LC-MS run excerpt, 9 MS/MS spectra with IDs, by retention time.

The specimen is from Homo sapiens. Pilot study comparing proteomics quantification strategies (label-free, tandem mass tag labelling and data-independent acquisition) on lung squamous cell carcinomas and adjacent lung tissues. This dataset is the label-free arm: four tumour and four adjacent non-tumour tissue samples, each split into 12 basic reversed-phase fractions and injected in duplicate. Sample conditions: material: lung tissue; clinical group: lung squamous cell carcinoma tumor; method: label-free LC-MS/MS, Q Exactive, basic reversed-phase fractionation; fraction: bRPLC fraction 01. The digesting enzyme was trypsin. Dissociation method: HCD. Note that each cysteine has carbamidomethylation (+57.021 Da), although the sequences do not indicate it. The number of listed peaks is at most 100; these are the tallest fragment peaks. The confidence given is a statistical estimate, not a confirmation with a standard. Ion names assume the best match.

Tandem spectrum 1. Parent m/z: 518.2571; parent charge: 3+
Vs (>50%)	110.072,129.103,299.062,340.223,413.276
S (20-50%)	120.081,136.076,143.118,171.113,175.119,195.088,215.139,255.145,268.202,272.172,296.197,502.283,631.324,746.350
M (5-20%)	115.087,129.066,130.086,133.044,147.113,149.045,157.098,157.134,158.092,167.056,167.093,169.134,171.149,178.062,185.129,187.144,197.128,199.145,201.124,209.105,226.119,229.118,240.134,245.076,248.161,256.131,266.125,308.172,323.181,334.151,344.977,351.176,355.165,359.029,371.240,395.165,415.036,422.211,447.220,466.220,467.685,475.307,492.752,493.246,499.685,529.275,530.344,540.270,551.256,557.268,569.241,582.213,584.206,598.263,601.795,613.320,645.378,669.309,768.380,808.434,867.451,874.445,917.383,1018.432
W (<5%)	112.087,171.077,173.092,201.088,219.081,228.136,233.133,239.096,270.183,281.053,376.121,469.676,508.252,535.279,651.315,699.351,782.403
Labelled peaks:
Imm-H: 110.072
Imm-R-NH3: 112.087
a1: 129.103
b1: 157.098
y1-NH3: 158.092
y1: 175.119
y2-NH3: 255.145
internal GHA: 266.125
y2: 272.172
a3: 323.181
b3: 351.176
y3: 371.240
internal GHAE: 395.165
b4: 422.211
y11(3+): 447.220
y8-H2O(2+): 492.752
y8-NH3(2+): 493.246
y4: 502.283
b5: 551.256
y9-H2O(2+): 557.268
y10(2+): 601.795
y5: 631.324
y6: 746.350
y7: 874.445
Possible identities: {"[Carbamyl]-LGHAEQKDEMVPR": "99%"}

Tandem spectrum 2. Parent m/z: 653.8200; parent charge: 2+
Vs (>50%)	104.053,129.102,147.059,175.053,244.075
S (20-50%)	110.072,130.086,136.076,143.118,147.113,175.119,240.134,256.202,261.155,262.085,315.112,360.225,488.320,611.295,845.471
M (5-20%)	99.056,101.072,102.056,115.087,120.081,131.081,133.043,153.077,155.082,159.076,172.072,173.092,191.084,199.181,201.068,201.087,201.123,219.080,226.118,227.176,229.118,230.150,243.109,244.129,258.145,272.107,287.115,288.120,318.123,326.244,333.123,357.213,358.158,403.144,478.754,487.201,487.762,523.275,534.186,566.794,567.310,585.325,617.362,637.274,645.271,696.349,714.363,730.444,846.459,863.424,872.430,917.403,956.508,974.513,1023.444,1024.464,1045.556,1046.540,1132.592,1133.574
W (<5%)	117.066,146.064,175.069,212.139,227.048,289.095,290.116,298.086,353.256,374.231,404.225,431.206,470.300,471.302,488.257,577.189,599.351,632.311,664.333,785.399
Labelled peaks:
Imm-E: 102.056
Imm-M: 104.053
y1-H2O: 129.102
y1-NH3: 130.086
internal SA-CO: 131.081
a1: 147.059
y1: 147.113
internal SA: 159.076
internal AE-CO: 173.092
b1: 175.053
internal AE: 201.087
internal DI-CO: 201.123
internal DI: 229.118
internal EK-CO: 230.150
internal EK-H2O: 240.134
b2-H2O: 244.075
y2-NH3: 244.129
internal EK: 258.145
y2: 261.155
b2: 262.085
internal SAE: 288.120
b3-H2O: 315.112
b3: 333.123
y6-NH3(2+): 357.213
internal EDI: 358.158
y3: 360.225
internal SAED: 403.144
internal IEKV: 470.300
y8-H2O(2+): 478.754
internal EDIE: 487.201
y8(2+): 487.762
y4: 488.320
y9(2+): 523.275
y10(2+): 566.794
b5: 577.189
y5-H2O: 599.351
y5: 617.362
y6: 730.444
y7: 845.471
y8-H2O: 956.508
y8: 974.513
y9: 1045.556
y10: 1132.592
Possible identities: {"[Carbamyl]-MSAEDIEKVNK": "99%"}

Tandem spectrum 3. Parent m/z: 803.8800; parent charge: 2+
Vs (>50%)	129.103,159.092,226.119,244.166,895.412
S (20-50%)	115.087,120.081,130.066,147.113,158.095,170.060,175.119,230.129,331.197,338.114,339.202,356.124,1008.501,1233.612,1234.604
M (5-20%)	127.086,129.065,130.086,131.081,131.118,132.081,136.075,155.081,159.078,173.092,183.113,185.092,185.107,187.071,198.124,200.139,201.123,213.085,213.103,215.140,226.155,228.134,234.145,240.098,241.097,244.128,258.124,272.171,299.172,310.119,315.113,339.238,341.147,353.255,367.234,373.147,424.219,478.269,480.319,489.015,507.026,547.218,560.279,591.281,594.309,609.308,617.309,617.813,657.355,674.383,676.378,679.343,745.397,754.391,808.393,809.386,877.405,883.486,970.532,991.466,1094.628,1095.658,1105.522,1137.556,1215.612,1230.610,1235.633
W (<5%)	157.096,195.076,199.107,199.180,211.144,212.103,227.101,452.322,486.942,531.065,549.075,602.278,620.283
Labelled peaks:
Imm-F: 120.081
y1-H2O: 129.103
y1-NH3: 130.086
y1: 147.113
Imm-W: 159.092
y2-H2O: 226.155
a2: 230.129
y2: 244.166
b2: 258.124
y3: 331.197
internal PQI: 339.202
internal DPQ: 341.147
b3: 373.147
y4: 478.269
y11(2+): 617.309
y11(2+) iso1: 617.813
y6: 679.343
y7: 808.393
y8-H2O: 877.405
y8: 895.412
y9-NH3: 991.466
y9: 1008.501
y11-H2O: 1215.612
y11: 1233.612
Possible identities: {"WADPQISESNFSPK via the M+1 peak": "90%"}

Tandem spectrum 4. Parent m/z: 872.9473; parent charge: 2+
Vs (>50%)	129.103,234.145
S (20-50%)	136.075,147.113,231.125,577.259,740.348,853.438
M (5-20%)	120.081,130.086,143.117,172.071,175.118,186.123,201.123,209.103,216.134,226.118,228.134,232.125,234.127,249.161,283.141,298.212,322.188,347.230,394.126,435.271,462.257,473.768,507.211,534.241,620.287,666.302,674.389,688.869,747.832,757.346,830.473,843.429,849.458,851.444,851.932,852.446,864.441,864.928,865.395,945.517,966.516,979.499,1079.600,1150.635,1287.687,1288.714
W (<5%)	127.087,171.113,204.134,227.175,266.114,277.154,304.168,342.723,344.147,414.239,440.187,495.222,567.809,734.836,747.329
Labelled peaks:
y1-H2O: 129.103
y1-NH3: 130.086
Imm-Y: 136.075
y1: 147.113
y2-H2O: 216.134
y2: 234.145
internal ALI: 298.212
internal HAL: 322.188
internal DDL: 344.147
y3: 347.230
internal YDD: 394.126
internal HALI: 435.271
b4-H2O: 440.187
y4: 462.257
internal IYDD: 507.211
b6: 666.302
y6: 740.348
y7: 853.438
precursor-NH3(2+): 864.441
y8: 966.516
y9: 1079.600
y10: 1150.635
y11: 1287.687
Possible identities: {"[Carbamyl]-DNGKHALIIYDDLSK": "99%"}

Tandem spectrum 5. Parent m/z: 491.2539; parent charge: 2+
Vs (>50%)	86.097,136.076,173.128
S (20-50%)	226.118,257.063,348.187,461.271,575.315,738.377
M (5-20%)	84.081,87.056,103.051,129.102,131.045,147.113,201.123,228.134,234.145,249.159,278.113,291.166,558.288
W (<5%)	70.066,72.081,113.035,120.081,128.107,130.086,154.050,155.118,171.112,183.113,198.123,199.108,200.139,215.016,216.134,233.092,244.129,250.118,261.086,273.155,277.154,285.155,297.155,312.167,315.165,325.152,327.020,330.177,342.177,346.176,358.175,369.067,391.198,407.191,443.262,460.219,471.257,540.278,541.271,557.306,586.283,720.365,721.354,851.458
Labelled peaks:
Imm-K-NH3: 84.081
Imm-L/I: 86.097
Imm-N: 87.056
a1: 103.051
y1-H2O: 129.102
y1-NH3: 130.086
b1: 131.045
Imm-Y: 136.076
y1: 147.113
internal LG: 171.112
internal NL-CO: 200.139
a2: 216.134
b2-H2O: 226.118
internal NL: 228.134
y2: 234.145
b2: 244.129
internal LY-CO: 249.159
internal YN-CO: 250.118
y3-H2O: 273.155
internal LY: 277.154
internal YN: 278.113
internal NLG: 285.155
y3: 291.166
internal LGGS: 315.165
y4-H2O: 330.177
internal NLGG: 342.177
y4: 348.187
internal LYN: 391.198
b3: 407.191
y5-H2O: 443.262
y5: 461.271
y6-H2O: 557.306
y6-NH3: 558.288
y6: 575.315
y7-H2O: 720.365
y7-NH3: 721.354
y7: 738.377
y8: 851.458
Possible identities: {"[Carbamyl]-SLYNLGGSK": "99%"}

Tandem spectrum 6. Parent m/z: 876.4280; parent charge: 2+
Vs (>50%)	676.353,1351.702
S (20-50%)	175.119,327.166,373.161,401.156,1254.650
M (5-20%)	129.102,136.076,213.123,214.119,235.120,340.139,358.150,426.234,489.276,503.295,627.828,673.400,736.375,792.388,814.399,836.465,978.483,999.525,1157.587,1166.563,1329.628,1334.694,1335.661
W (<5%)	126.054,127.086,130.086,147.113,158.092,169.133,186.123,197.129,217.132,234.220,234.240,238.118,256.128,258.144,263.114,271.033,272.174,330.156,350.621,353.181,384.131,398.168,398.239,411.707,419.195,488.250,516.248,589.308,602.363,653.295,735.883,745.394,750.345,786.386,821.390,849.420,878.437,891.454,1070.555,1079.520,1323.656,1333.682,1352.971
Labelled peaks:
Imm-Y: 136.076
y1-NH3: 158.092
y1: 175.119
internal HP: 235.120
internal PSA-H2O: 238.118
internal PSA: 256.128
internal AVS: 258.144
internal PPSA: 353.181
a3: 373.161
b3: 401.156
internal PSAY: 419.195
y4: 503.295
internal PPSAY: 516.248
y5: 602.363
y11(2+): 627.828
internal PSAYYA: 653.295
y6: 673.400
y12(2+): 676.353
y13-H2O(2+): 735.883
y13-NH3(2+): 736.375
y7: 836.465
y8: 999.525
y9: 1070.555
y10: 1157.587
y11: 1254.650
y12-H2O: 1333.682
y12: 1351.702
Possible identities: {"[Carbamyl]-GYHPPSAYYAVSQLR": "99%"}

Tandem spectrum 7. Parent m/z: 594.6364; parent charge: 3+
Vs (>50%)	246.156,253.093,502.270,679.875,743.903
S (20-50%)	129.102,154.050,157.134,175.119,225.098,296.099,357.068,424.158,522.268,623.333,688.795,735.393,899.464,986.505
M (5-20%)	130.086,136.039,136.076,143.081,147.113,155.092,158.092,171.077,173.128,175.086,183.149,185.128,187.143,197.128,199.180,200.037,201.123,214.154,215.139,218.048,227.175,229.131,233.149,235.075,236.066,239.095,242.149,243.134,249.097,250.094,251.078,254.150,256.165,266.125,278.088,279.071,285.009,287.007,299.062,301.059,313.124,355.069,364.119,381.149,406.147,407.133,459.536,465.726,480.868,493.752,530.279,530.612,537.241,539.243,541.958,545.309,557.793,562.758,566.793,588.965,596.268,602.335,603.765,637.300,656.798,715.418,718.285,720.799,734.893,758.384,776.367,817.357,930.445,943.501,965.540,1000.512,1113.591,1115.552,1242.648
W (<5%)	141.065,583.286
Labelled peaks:
y1-NH3: 158.092
y1: 175.119
internal LL-CO: 199.180
internal QL-CO: 214.154
internal LE-CO: 215.139
internal LL: 227.175
y2-NH3: 229.131
internal QL: 242.149
internal LE: 243.134
y2: 246.156
internal HQ: 266.125
b2-H2O: 278.088
b2: 296.099
b3-H2O: 406.147
b3-NH3: 407.133
b3: 424.158
y8-NH3(2+): 493.752
y8(2+): 502.270
y4: 522.268
b4: 537.241
y13(3+): 541.958
y9(2+): 566.793
precursor-NH3(3+): 588.965
y10(2+): 623.333
y5: 637.300
y11(2+): 679.875
y12-H2O(2+): 734.893
y12-NH3(2+): 735.393
y12(2+): 743.903
internal PIRDFE: 758.384
y6-NH3: 776.367
y8-NH3: 986.505
y9-NH3: 1115.552
Possible identities: {"[Carbamyl]-DHQLLEPIRDFEAR": "99%"}

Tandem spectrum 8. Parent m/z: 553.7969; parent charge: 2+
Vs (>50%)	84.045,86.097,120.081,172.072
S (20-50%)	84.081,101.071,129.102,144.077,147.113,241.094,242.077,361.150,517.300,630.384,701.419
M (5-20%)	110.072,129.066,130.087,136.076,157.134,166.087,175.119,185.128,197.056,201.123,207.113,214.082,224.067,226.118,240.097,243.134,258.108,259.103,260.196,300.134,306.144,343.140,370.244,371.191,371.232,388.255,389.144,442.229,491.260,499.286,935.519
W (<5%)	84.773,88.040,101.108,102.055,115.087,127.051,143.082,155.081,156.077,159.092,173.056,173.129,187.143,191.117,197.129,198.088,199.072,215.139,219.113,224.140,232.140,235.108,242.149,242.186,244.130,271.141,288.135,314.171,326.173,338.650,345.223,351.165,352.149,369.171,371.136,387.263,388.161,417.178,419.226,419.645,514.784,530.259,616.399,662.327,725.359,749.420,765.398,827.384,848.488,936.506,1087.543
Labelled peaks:
Imm-E-H2O: 84.045
Imm-K-NH3: 84.081
Imm-L/I: 86.097
Imm-Q: 101.071
Imm-K: 101.108
Imm-E: 102.055
Imm-F: 120.081
y1-H2O: 129.102
y1-NH3: 130.087
a1: 144.077
y1: 147.113
internal AL-CO: 157.134
b1: 172.072
internal AL: 185.128
internal FA-CO: 191.117
internal SF-CO: 207.113
internal LE-CO: 215.139
internal FA: 219.113
internal SF: 235.108
internal EQ-H2O: 240.097
b2-H2O: 241.094
b2-NH3: 242.077
internal QL: 242.149
y2-H2O: 242.186
internal LE: 243.134
internal EQ: 258.108
b2: 259.103
y2: 260.196
internal SFA-H2O: 288.135
internal SFA: 306.144
internal ALE: 314.171
y3-H2O: 370.244
internal LEQ: 371.191
y3-NH3: 371.232
b3-H2O: 388.161
y3: 388.255
b3-NH3: 389.144
internal SFAL: 419.226
internal ALEQ: 442.229
y4-H2O: 499.286
y4: 517.300
y5: 630.384
y6: 701.419
y7: 848.488
y8: 935.519
Possible identities: {"[Carbamyl]-QSFALEQLK": "99%"}

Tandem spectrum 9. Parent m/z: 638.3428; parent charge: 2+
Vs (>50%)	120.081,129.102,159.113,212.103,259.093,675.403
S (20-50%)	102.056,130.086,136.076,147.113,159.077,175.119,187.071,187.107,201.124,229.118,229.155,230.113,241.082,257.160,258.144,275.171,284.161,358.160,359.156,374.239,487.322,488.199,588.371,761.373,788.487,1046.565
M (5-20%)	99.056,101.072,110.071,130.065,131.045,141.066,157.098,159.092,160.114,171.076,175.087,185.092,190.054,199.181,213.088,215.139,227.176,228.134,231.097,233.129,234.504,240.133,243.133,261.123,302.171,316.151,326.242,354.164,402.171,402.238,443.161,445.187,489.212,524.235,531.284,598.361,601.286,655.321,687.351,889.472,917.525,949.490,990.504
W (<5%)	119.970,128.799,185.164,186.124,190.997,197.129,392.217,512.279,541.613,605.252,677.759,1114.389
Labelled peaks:
Imm-Q: 101.072
Imm-E: 102.056
y1-H2O: 129.102
y1-NH3: 130.086
b1: 131.045
y1: 147.113
b2-H2O: 212.103
b2: 230.113
y2-H2O: 257.160
y2-NH3: 258.144
y2: 275.171
internal IST-H2O: 284.161
internal IST: 302.171
internal VEE: 358.160
b3: 359.156
y3: 374.239
y4: 487.322
b4: 488.199
y5: 588.371
b5: 601.286
y6: 675.403
y7: 788.487
y8: 917.525
y9: 1046.565
Possible identities: {"[Carbamyl]-SVEEISTLVQK": "99%"}